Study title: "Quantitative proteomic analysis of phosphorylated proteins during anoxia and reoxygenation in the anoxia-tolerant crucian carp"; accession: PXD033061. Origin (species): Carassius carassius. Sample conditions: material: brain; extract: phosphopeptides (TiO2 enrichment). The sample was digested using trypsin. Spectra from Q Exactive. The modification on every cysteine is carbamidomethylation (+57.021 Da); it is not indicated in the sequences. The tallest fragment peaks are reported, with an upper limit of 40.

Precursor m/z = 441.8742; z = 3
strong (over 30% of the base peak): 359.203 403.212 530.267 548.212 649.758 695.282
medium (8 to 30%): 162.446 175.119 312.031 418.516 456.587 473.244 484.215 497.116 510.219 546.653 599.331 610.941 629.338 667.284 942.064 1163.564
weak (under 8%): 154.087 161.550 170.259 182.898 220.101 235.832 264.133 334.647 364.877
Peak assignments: 175.119 y1 +R, 359.203 y3 +PS, 473.244 y4 +N, 530.267 y5 +G, 629.338 y6 +V, 548.212 b4, 695.282 b5 +F, 484.215 b4-CH4SO, 667.284 a5
Candidate: DRM[Oxidation]EFVGNPSR, firm
PTMs: oxidation on M3; Intensity explained: 58%; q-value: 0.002; Precursor neutral mass: 1322.601 Da; Residues whose order the peaks leave open: D1-E4, P9-S10